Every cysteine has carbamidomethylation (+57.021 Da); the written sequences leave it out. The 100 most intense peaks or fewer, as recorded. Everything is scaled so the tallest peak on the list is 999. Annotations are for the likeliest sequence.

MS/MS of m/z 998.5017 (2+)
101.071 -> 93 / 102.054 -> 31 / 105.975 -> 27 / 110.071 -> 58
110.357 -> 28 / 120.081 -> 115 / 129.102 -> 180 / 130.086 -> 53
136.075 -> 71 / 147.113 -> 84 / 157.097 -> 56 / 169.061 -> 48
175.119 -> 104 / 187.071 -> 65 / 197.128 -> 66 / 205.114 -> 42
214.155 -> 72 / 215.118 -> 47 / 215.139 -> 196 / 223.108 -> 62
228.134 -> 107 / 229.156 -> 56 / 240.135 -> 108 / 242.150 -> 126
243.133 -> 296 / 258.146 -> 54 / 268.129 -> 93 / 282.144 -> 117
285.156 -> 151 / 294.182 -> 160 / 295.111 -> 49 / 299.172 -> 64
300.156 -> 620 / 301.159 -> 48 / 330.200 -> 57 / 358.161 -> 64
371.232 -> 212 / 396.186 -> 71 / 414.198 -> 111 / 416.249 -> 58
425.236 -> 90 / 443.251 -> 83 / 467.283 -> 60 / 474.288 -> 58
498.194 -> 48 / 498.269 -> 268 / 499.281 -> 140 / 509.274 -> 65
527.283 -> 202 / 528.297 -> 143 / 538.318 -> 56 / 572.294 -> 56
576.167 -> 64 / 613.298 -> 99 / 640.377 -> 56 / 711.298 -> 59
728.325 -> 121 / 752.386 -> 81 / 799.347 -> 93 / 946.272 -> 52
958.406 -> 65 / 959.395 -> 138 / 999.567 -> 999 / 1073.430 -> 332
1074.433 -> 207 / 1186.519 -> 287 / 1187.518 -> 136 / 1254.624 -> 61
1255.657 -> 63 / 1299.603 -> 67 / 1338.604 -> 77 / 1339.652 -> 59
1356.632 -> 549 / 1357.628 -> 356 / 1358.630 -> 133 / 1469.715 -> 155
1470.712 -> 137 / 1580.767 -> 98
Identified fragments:
| m/z | ion |
|---|---|
| 147.113 | y1 +K |
| 294.182 | y2 +F |
| 498.269 | y4 +GF |
| 613.298 | y5 +N[Deamidated] |
| 728.325 | y6 +D |
| 959.395 | y8 +CA |
| 1073.430 | y9 +N |
| 1186.519 | y10 +I |
| 1299.603 | y11 +L |
| 1356.632 | y12 +G |
| 1469.715 | y13 +I |
| 243.133 | b2 +IE |
| 300.156 | b3 +G |
| 527.283 | b5 +VQ |
| 129.102 | y1-H2O |
| 130.086 | y1-NH3 |
| 711.298 | y6-NH3 |
| 1338.604 | y12-H2O |
| 282.144 | b3-H2O |
| 509.274 | b5-H2O |
| 215.139 | a2 |
| 157.097 | int(GV) |
| 169.061 | int(EG-H2O) |
| 187.071 | int(EG) |
| 214.155 | int(QI-CO) |
| 228.134 | int(VQ) |
| 242.150 | int(QI) |
| 285.156 | int(GVQ) |
| 299.172 | int(QIG) |
| 414.198 | int(EGVQ) |
| 101.071 | imm. Q |
| 102.054 | imm. E |
| 120.081 | imm. F |
| 301.159 | b3 isotope |
| 1074.433 | y9 isotope |
| 1187.518 | y10 isotope |
| 1357.628 | y12 isotope |
| 1358.630 | y12 2nd isotope |
| 1470.712 | y13 isotope |
Peptide matches:
1. IEGVQIGLINCADN[Deamidated]GFFK (weak, 50%)
2. IEGVQIGLLNCADN[Deamidated]GFFK (weak, 50%)
Leucine and isoleucine cannot be told apart here.
Observed mass: 1994.989 Da

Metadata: The material is from Vibrio cholerae O1 biovar El Tor str. N16961. The sample: strain: N16961; material: membrane fraction; fraction: gel band 10. The digest was prepared with trypsin. MS/MS acquired on Orbitrap Fusion Lumos.